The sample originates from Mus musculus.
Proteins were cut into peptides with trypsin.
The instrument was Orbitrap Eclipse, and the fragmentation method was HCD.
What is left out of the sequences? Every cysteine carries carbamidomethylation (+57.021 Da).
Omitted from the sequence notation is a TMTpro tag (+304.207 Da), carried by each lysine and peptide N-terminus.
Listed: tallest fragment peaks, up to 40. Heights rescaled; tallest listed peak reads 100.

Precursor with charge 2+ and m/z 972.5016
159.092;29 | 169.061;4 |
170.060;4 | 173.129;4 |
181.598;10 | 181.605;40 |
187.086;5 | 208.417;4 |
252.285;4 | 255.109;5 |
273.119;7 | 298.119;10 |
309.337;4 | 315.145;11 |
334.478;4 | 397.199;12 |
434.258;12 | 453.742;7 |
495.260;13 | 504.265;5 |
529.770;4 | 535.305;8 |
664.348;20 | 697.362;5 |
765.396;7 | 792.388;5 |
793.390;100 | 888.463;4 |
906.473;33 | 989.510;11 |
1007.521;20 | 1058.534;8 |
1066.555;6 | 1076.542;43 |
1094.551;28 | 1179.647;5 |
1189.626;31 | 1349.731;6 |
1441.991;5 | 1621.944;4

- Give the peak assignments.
  434.26: b1 +E, 535.31: b2 +T, 664.35: b3 +E, 793.39: b4 +E, 906.47: b5 +I, 1007.52: b6 +T, 1094.55: b7 +S, 888.46: b5-18, 989.51: b6-18, 1076.54: b7-18, 1189.63: b8-18, 765.40: a4, 1066.56: a7, 255.11: QGS-18 internal, 273.12: QGS internal, 315.15: WQ internal, 159.09: immonium W

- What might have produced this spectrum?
  ETEEITSLWQGSLF - 99%

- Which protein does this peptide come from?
  LRP chaperone MESD (Mesd, Q9ERE7), residues 119 to 132.

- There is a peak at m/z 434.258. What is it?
  Ion: b1. m/z: 434.258. Corresponds to the first residue (E), charge 1+.